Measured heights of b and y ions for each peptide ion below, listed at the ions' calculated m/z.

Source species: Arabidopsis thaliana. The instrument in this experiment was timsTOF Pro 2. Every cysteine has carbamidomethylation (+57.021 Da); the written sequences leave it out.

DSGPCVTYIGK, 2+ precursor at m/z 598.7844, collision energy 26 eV
317.218 (100) y3+
517.171 (94) b5+
581.329 (47) y5+
680.398 (32) y6+
840.428 (41) y7+
937.481 (42) y8+
993.435 (47) b9+
994.503 (51) y9+

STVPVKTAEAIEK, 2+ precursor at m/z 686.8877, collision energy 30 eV
660.356 (100) y6+
761.404 (46) y7+
889.499 (44) y8+
988.567 (65) y9+
1085.620 (29) y10+
1184.688 (74) y11+

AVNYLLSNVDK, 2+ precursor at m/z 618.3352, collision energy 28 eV
285.156 (44) b3+
475.251 (27) y4+
561.303 (45) b5+
562.283 (37) y5+
675.367 (100) y6+
788.451 (29) y7+
951.515 (19) y8+
1065.557 (46) y9+

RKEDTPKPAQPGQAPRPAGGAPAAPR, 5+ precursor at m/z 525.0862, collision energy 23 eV
343.209 (58) y3+
414.246 (87) y4+
511.299 (81) y5+
559.315 (100) y12++
576.312 (84) b10++
594.833 (93) y13++
630.321 (46) b5+
653.349 (48) b12++
687.373 (50) y15++
735.900 (11) y16++
864.469 (42) y10+